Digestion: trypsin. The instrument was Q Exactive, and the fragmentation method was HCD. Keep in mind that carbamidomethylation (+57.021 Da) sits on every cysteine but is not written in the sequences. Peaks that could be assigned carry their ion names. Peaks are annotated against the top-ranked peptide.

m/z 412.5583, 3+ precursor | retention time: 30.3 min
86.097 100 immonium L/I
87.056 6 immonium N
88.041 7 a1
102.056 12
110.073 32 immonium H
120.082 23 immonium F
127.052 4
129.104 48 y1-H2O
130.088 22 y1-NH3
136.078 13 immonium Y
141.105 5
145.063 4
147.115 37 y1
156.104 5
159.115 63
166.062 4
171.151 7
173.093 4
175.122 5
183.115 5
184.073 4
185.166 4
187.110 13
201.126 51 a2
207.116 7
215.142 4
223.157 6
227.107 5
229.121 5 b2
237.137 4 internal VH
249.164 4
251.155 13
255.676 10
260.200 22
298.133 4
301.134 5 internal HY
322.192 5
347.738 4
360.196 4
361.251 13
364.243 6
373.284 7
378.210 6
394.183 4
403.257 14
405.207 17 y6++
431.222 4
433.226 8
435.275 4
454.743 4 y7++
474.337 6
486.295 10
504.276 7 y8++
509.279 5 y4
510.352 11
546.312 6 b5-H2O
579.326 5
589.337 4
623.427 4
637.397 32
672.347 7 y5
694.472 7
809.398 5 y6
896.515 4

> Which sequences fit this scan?
DIVVHYTFNK (prob. 99%)